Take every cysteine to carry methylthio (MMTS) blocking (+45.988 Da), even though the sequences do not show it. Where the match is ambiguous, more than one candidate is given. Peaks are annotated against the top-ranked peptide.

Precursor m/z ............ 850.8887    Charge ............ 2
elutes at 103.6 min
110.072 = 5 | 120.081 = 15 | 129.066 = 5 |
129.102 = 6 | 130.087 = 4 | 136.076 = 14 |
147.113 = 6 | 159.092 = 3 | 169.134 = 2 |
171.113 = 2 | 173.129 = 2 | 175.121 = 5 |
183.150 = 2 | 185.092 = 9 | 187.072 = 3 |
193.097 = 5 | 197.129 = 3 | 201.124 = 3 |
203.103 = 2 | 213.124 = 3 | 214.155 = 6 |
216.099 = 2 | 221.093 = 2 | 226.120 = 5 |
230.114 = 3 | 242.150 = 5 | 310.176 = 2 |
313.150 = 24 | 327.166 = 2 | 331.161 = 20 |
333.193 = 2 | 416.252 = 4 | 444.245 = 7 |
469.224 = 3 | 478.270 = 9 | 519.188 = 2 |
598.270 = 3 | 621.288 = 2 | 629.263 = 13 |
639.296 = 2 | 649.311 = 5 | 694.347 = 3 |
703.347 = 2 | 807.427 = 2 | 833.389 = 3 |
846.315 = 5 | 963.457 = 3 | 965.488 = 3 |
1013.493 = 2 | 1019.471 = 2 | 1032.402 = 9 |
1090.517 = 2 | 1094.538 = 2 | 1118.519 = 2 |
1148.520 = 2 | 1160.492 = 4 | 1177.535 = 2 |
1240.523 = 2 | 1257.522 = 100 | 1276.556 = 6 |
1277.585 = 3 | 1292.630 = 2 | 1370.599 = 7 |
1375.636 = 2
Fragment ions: y_1 = 175.121; y_3 = 469.224; y_4 = 598.270; y_7 = 1032.402; y_9 = 1257.522; y_9(2+) = 629.263; y_10 = 1370.599; b_2 = 203.103; b_3 = 331.161; b_4 = 444.245; b_2-18 = 185.092; b_3-18 = 313.150; a_4 = 416.252; QI-28 internal = 214.155; PQ internal = 226.120; TQ internal = 230.114; QI internal = 242.150; imm Y = 136.076; imm W = 159.092
ID: TTQIPQWCVEYMR
Assignment confidence: secure
Mods: only the fixed ones; Error: +6.3 ppm; Bond coverage: 7 of 12; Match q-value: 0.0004; Residues whose order the peaks leave open: P5-Q6, W7-V9, Y11-M12

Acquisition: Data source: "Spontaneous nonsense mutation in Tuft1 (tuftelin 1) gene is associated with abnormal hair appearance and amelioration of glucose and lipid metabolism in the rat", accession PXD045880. The sample derives from Rattus norvegicus. The sample: strain: BXH6 recombinant inbred; material: liver; genotype: wild type. The peptides result from digestion with trypsin. The peptide ions were fragmented by HCD; the mass spectrometer was Orbitrap Exploris 480.